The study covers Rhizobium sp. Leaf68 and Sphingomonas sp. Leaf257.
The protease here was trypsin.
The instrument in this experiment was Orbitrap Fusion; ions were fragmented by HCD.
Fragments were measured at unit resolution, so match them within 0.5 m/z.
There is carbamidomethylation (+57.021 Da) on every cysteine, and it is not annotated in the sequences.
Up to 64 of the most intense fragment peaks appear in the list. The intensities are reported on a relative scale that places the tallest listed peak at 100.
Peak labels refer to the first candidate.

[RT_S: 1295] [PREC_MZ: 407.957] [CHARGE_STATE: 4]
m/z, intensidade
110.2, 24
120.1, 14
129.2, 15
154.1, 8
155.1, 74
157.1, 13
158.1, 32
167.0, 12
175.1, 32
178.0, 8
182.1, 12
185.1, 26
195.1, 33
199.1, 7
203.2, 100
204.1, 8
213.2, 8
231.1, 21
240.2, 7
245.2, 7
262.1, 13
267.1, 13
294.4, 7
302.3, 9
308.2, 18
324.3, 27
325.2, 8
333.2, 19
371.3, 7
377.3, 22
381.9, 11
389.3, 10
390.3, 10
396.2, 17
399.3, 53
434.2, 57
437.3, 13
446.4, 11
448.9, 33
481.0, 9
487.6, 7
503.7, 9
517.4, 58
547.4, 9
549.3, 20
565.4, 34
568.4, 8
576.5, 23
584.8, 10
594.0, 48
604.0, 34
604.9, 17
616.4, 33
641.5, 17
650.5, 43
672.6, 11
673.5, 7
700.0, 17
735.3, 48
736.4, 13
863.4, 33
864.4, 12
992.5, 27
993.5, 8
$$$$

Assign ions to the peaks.
158.1 (y1-NH3) | 175.1 (y1) | 203.2 (a2) | 213.2 (b2-H2O) | 231.1 (b2) | 245.2 (y2-NH3) | 262.1 (y2) | 302.3 (a3) | 333.2 (y3) | 377.3 (y10^3+) | 396.2 (y11^3+) | 399.3 (b11^3+) | 434.2 (y4) | 549.3 (y5) | 565.4 (y10^2+) | 584.8 (y11-H2O^2+) | 594.0 (y11^2+) | 641.5 (y12-H2O^2+) | 650.5 (y12^2+) | 700.0 (y13^2+) | 735.3 (y7) | 736.4 (y7 M+1) | 863.4 (y8) | 864.4 (y8 M+1) | 992.5 (y9) | 993.5 (y9 M+1)

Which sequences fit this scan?
VMVLGHEKGEDTASR, firm